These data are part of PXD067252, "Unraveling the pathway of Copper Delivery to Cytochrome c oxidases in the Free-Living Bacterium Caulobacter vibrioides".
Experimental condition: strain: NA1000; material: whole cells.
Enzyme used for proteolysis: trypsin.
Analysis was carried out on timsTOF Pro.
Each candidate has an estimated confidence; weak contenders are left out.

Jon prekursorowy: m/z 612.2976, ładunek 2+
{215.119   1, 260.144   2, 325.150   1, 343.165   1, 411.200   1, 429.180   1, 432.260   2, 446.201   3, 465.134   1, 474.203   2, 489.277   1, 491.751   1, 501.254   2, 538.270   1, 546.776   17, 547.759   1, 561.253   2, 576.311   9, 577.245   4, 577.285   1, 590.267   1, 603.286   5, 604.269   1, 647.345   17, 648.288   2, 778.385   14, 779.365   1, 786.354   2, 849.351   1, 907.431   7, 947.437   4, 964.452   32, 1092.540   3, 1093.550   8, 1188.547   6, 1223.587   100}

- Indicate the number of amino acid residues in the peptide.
  It has 12 residues.

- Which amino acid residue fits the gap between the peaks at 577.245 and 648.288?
  Gap 71.043: alanine (A), residue mass 71.037.

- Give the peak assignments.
  y4 = 432.260, y5 +G = 489.277, y6 +S = 576.311, y7 +A = 647.345, y8 +M = 778.385, y9 +E = 907.431, y10 +G = 964.452, y11 +K = 1092.540, y11^2 = 546.776, b2 +MK = 260.144, b4 +GE = 446.201, b5 +M = 577.245, b6 +A = 648.288, b9 +SGG = 849.351, y10-NH3 = 947.437, y11-NH3^2 = 538.270, b4-NH3 = 429.180, p-H2O^2 = 603.286, p = 1223.587

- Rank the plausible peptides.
  MKGEMASGGVTR
Reliability: 99%

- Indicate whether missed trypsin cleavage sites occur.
  Cleavage was missed after K2, for a total of 1.

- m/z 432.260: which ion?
  The ion y4 accounts for m/z 432.260: the last 4 residues (GVTR), charge 1+.